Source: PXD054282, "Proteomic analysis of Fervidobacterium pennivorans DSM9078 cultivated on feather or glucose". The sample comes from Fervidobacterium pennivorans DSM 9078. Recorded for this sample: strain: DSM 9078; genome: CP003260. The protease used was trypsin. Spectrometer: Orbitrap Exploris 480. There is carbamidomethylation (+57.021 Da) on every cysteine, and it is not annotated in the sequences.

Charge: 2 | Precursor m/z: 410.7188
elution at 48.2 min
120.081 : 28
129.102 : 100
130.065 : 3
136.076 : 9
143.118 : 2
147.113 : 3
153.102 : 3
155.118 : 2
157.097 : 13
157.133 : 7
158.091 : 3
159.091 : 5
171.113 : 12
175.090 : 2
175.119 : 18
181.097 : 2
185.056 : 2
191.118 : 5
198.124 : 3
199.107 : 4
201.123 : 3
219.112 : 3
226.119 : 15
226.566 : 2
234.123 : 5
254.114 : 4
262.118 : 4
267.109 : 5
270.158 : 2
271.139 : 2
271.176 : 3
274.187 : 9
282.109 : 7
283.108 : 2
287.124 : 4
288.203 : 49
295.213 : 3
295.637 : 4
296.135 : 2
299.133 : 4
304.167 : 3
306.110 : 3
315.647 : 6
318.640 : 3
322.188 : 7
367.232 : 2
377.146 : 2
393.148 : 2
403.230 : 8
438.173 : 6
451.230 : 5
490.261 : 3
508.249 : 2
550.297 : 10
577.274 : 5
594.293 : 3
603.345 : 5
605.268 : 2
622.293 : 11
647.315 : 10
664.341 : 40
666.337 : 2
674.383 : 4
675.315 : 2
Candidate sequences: {"GVNFDLR": "about even, 50%", "GVNFDIR": "about even, 50%"}
Neutral mass: 819.423 Da
Marked peaks (top candidate): 175.12 -> y1, 288.20 -> y2, 403.23 -> y3, 550.30 -> y4, 664.34 -> y5, 157.10 -> b2, 271.14 -> b3, 158.09 -> y1-17, 271.18 -> y2-17, 647.32 -> y5-17, 254.11 -> b3-17, 129.10 -> a2, 234.12 -> int(NF-28), 262.12 -> int(NF), 377.15 -> int(NFD), 120.08 -> immonium F